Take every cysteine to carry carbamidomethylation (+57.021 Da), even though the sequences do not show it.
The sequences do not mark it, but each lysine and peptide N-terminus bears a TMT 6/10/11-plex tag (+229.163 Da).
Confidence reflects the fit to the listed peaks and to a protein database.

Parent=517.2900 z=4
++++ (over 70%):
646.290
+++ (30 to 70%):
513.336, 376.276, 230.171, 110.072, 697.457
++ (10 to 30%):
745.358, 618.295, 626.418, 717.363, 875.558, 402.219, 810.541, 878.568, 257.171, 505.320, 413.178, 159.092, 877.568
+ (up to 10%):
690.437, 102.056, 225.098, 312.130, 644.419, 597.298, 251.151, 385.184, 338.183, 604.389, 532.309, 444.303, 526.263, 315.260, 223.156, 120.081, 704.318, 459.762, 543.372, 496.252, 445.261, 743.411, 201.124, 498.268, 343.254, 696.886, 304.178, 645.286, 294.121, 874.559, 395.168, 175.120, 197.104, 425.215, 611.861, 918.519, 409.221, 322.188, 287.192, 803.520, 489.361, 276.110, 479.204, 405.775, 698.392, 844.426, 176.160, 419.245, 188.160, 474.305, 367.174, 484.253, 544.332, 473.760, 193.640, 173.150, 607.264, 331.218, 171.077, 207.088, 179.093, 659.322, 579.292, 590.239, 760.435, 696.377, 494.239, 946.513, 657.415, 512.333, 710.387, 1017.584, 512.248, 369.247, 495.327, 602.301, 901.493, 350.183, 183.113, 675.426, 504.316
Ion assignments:
* 376.28 = y1
* 513.34 = y2
* 257.17 = y2^2
* 626.42 = y3
* 697.46 = y4
* 810.54 = y5
* 405.78 = y5^2
* 474.31 = y6^2
* 611.86 = y9^2
* 287.19 = b1
* 402.22 = b2
* 646.29 = b4
* 745.36 = b5
* 844.43 = b6
* 495.33 = y2-H2O
* 618.30 = a4
* 717.36 = a5
* 183.11 = int VT-H2O
* 197.10 = int SH-CO
* 201.12 = int VT
* 207.09 = int SH-H2O
* 223.16 = int HL-CO
* 225.10 = int SH
* 251.15 = int HL
* 294.12 = int SSH-H2O
* 312.13 = int SSH
* 322.19 = int HLA
* 338.18 = int SHL
* 409.22 = int SHLA
* 413.18 = int TSSH
* 425.22 = int SSHL
* 102.06 = imm. E
* 110.07 = imm. H
* 230.17 = intact tag
First choice: GDDEVVTSSHLAIHK (confidence 99%)
Modified residues: only the fixed ones
Molecular formula: C84[13C]8H150N22[15N]2O29
Monoisotopic mass: 2065.1210 Da
Precursor error: +4.8 ppm
Cleavages seen: 11 of 14
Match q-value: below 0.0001
Source protein: Titin (Ttn, A2ASS6)
Residues: 20724-20738
Neutral mass: 2065.131 Da

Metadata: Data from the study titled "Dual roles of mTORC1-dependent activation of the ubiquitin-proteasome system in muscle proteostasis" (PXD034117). Taxon: Mus musculus. Recorded for this sample: material: skeletal muscle. The protease used was trypsin. These spectra were measured on Q Exactive HF.